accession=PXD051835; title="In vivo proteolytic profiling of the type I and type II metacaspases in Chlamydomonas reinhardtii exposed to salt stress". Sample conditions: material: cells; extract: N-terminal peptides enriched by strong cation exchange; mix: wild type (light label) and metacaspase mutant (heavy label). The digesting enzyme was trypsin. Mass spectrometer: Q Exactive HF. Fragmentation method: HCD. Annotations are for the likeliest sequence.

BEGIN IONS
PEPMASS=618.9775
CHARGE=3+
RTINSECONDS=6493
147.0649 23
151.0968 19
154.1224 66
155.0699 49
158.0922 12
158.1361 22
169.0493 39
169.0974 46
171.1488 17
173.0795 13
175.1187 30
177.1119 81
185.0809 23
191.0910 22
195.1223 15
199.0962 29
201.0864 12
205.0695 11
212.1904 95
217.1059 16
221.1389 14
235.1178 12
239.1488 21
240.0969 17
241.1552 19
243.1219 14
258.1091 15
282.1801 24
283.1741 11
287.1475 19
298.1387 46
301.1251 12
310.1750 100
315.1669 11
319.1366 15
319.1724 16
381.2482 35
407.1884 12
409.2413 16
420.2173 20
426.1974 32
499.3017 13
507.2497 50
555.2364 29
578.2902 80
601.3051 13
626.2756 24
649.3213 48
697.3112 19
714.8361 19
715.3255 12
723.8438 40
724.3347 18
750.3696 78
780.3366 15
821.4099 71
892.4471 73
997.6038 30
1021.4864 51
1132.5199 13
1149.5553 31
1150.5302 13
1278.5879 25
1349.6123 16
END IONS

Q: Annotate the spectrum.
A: 158.09 (y1-NH3); 169.10 (int PA); 175.12 (y1); 201.09 (int AE); 240.10 (int EQ-H2O); 258.11 (int EQ); 282.18 (a3); 298.14 (int PAE); 310.18 (b3); 315.17 (int AATA); 319.17 (y3); 381.25 (a4); 409.24 (b4); 420.22 (y4); 426.20 (int PAEQ); 507.25 (y5); 555.24 (int PAEQE); 578.29 (y6); 626.28 (int PAEQEA); 649.32 (y7); 714.84 (y15-H2O++); 715.33 (y15-NH3++); 723.84 (y15++); 750.37 (y8); 821.41 (y9); 892.45 (y10); 1021.49 (y11); 1132.52 (y12-NH3); 1149.56 (y12); 1278.59 (y13); 1349.61 (y14)

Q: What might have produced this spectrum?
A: (-17.03)-QVVVPAEQEAATAASTSGR - confident

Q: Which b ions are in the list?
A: b3 and b4.